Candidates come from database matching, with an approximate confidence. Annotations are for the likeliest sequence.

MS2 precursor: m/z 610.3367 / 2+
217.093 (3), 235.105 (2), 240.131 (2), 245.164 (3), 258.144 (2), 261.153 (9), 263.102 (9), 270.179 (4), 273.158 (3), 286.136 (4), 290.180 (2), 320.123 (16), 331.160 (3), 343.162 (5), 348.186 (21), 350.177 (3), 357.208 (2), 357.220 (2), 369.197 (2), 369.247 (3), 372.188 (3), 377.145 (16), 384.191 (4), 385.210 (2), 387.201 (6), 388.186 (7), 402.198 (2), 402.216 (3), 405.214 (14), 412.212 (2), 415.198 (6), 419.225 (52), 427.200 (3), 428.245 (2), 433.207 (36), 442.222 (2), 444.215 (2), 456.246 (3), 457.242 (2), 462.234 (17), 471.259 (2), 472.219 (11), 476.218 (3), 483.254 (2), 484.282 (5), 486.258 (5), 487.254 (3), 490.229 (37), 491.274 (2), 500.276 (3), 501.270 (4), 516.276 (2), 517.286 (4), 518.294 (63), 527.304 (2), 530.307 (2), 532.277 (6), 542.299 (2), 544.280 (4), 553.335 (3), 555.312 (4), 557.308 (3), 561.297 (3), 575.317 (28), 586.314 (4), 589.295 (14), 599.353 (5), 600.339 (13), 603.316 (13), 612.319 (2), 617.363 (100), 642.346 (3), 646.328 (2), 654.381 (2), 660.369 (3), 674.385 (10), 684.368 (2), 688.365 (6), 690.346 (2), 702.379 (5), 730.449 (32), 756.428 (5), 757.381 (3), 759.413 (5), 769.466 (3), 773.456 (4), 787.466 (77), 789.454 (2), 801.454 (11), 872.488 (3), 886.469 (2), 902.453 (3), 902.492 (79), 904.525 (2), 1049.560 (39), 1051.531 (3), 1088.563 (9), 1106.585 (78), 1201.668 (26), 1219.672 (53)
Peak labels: 261.153 is y(2) | 348.186 is y(3) | 419.225 is y(4) | 518.294 is y(5) | 617.363 is y(6) | 730.449 is y(7) | 787.466 is y(8) | 902.492 is y(9) | 1049.560 is y(10) | 1106.585 is y(11) | 433.207 is b(4) | 490.229 is b(5) | 603.316 is b(6) | 702.379 is b(7) | 801.454 is b(8) | 872.488 is b(9) | 331.160 is y(3)-NH3 | 402.198 is y(4)-NH3 | 500.276 is y(5)-H2O | 501.270 is y(5)-NH3 | 599.353 is y(6)-H2O | 600.339 is y(6)-NH3 | 357.208 is y(7)-NH3++ | 769.466 is y(8)-H2O | 516.276 is y(10)-H2O++ | 1088.563 is y(11)-H2O | 415.198 is b(4)-H2O | 472.219 is b(5)-H2O | 684.368 is b(7)-H2O | 405.214 is a(4) | 462.234 is a(5) | 575.317 is a(6) | 674.385 is a(7) | 773.456 is a(8) | 1219.672 is precursor | 235.105 is FD-CO internal | 258.144 is VAS internal | 263.102 is FD internal | 270.179 is GIV internal | 320.123 is GFD internal | 369.247 is GIVV internal | 372.188 is VASN internal | 377.145 is GFDG internal | 385.210 is DGIV internal
Peptide candidates:
1. IGFDGIVVASNK (99%)
Chemical formula: C55H90N14O17 | Theoretical neutral mass: 1218.6608 Da | Protein: Phosphate-binding protein (CCNA_01583, A0A0H3C9T4) | Precursor neutral mass: 1218.659 Da | Stretches of unproven order: N11-K12

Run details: The sample originates from Caulobacter vibrioides NA1000. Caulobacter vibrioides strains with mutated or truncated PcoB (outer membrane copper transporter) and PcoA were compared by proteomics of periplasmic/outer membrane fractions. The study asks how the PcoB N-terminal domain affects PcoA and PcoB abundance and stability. Sample details: strain: NA1000; medium: PYE. The enzyme used for digestion was trypsin. What were the spectra measured on? timsTOF Pro.